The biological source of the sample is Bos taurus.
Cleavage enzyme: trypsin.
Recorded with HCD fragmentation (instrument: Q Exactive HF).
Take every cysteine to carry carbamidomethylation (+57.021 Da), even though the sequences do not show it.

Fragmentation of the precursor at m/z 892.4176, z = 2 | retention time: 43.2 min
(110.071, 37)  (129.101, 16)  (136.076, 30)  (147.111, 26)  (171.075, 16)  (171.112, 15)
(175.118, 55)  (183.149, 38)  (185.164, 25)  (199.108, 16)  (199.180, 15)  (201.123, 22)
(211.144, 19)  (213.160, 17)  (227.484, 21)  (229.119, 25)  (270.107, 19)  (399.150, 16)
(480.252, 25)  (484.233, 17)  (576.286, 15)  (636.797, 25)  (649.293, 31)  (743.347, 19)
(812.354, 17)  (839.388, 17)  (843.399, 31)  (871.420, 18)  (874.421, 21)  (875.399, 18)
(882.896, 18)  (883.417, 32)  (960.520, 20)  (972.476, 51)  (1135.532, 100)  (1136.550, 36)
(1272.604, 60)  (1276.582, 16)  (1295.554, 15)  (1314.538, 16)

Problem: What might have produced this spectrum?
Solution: {"GPDELHYTYLDTFGR": 0.99}

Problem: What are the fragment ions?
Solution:
- imm. H, 110.071
- imm. Y, 136.076
- y1, 175.118
- internal LD-CO, 201.123
- internal LD, 229.119
- b3, 270.107
- b4, 399.150
- y4, 480.252
- y10^2+, 636.797
- b6, 649.293
- b7, 812.354
- y7, 871.420
- precursor-H2O^2+, 883.417
- y8, 972.476
- y9, 1135.532
- y10, 1272.604

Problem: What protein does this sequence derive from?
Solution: Dolichyl-diphosphooligosaccharide--protein glycosyltransferase subunit 1 (RPN1, A0AAA9TFB6), residues 487 to 501.

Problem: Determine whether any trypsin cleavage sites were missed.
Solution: None present.

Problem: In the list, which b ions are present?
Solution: b3, b4, b6 and b7.

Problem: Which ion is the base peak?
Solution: Assignment for m/z 1135.532: y9, i.e. the last 9 residues (YTYLDTFGR), charge 1+.